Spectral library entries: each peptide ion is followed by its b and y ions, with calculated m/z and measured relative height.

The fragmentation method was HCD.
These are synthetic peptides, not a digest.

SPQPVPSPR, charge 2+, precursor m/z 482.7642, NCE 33
(175.119, 7251) [y1]
(185.092, 1349) [b2]
(228.632, 466) [y4^2+]
(272.172, 575) [y2]
(313.151, 587) [b3]
(390.722, 244) [y7^2+]
(456.257, 2822) [y4]
(555.325, 987) [y5]
(606.325, 320) [b6]
(652.378, 10000) [y6]
(780.436, 1318) [y7]

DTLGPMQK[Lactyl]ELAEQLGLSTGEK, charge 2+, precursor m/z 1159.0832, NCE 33
(147.113, 1682) [y1]
(217.082, 1522) [b2]
(276.155, 688) [y2]
(330.166, 1403) [b3]
(333.177, 3003) [y3]
(387.187, 1089) [b4]
(434.225, 4434) [y4]
(521.257, 8335) [y5]
(634.341, 2218) [y6]
(691.362, 10000) [y7]
(743.339, 2074) [b7]
(804.446, 5327) [y8]
(932.505, 3291) [y9]
(943.455, 758) [b8]
(965.993, 930) [y17^2+]
(1061.547, 6133) [y10]
(1072.498, 443) [b9]
(1132.584, 8052) [y11]
(1185.582, 628) [b10]
(1245.668, 5854) [y12]
(1374.711, 6826) [y13]
(1574.827, 3994) [y14]
(1702.886, 659) [y15]
(1930.979, 909) [y17]

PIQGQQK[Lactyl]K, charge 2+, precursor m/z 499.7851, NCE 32
(147.113, 3667) [y1]
(211.144, 8379) [b2]
(339.203, 3525) [b3]
(347.229, 2563) [y2]
(394.717, 901) [y6^2+]
(396.224, 62) [b4]
(426.732, 385) [b7^2+]
(451.259, 711) [y7^2+]
(475.287, 983) [y3]
(524.283, 677) [b5]
(603.346, 771) [y4]
(652.341, 588) [b6]
(660.367, 10000) [y5]
(788.426, 9702) [y6]
(852.457, 290) [b7]
(901.510, 4001) [y7]

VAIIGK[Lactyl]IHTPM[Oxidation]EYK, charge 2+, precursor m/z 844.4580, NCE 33
(147.113, 4617) [y1]
(171.113, 8218) [b2]
(284.197, 10000) [b3]
(310.176, 4653) [y2]
(397.281, 1016) [b4]
(646.321, 2527) [y10^2+]
(654.419, 1886) [b6]
(683.307, 7485) [y5]
(702.863, 3005) [y11^2+]
(759.405, 1500) [y12^2+]
(784.355, 4543) [y6]
(921.413, 5342) [y7]
(1005.609, 2678) [b9]
(1034.498, 2664) [y8]
(1291.635, 6069) [y10]
(1404.719, 2068) [y11]

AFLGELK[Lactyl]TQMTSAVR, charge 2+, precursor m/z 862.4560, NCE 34
(175.119, 2471) [y1]
(219.113, 4429) [b2]
(274.187, 627) [y2]
(332.197, 732) [b3]
(345.224, 492) [y3]
(389.218, 500) [b4]
(432.257, 1287) [y4]
(447.229, 345) [y8^2+]
(518.261, 1011) [b5]
(533.304, 1763) [y5]
(547.287, 220) [y9^2+]
(603.829, 161) [y10^2+]
(631.345, 410) [b6]
(664.345, 2389) [y6]
(792.403, 3193) [y7]
(831.461, 266) [b7]
(893.451, 10000) [y8]
(1093.567, 8462) [y9]
(1206.651, 5581) [y10]
(1335.694, 1687) [y11]
(1392.715, 6250) [y12]
(1505.799, 1224) [y13]

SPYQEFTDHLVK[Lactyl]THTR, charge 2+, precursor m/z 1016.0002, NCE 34
(175.119, 2487) [y1]
(185.092, 3882) [b2]
(276.167, 1613) [y2]
(348.155, 2351) [b3]
(413.226, 2028) [y3]
(476.214, 2722) [b4]
(514.273, 3628) [y4]
(532.304, 454) [y8^2+]
(605.257, 2177) [b5]
(713.875, 1195) [y11^2+]
(714.389, 6040) [y5]
(752.325, 542) [b6]
(813.458, 5771) [y6]
(842.426, 1560) [y13^2+]
(923.958, 826) [y14^2+]
(926.542, 3535) [y7]
(968.400, 814) [b8]
(972.484, 837) [y15^2+]
(1063.601, 10000) [y8]
(1105.458, 1321) [b9]
(1178.628, 4204) [y9]
(1218.543, 1134) [b10]
(1279.675, 5176) [y10]
(1317.611, 673) [b11]
(1426.744, 5146) [y11]
(1555.786, 2922) [y12]
(1683.845, 853) [y13]
(1846.908, 584) [y14]

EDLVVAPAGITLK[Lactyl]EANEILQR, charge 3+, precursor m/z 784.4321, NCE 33
(175.119, 3025) [y1]
(245.077, 6812) [b2]
(303.178, 2800) [y2]
(358.161, 7036) [b3]
(416.262, 4170) [y3]
(422.238, 2417) [y7^2+]
(457.229, 3516) [b4]
(529.346, 2922) [y4]
(556.298, 1125) [b5]
(586.817, 520) [y9^2+]
(627.335, 1169) [b6]
(643.359, 215) [y10^2+]
(658.388, 1875) [y5]
(693.883, 96) [y11^2+]
(724.388, 80) [b7]
(772.431, 4280) [y6]
(795.425, 166) [b8]
(843.468, 7227) [y7]
(852.446, 416) [b9]
(862.981, 2137) [y15^2+]
(898.499, 522) [y16^2+]
(965.530, 260) [b10]
(972.511, 10000) [y8]
(1066.578, 196) [b11]
(1111.623, 64) [y20^2+]
(1172.627, 8750) [y9]
(1285.711, 3811) [y10]
(1386.759, 6577) [y11]
(1499.843, 484) [y12]
(1556.864, 1180) [y13]
(1627.901, 641) [y14]
(1724.954, 385) [y15]

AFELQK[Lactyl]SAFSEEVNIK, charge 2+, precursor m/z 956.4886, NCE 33
(147.113, 5005) [y1]
(219.113, 8848) [b2]
(260.197, 1305) [y2]
(348.155, 7803) [b3]
(374.240, 3826) [y3]
(461.239, 2720) [b4]
(473.308, 1675) [y4]
(602.351, 1776) [y5]
(818.425, 3274) [y7]
(965.494, 4875) [y8]
(1036.531, 3628) [y9]
(1123.563, 10000) [y10]
(1323.679, 6714) [y11]
(1564.822, 1718) [y13]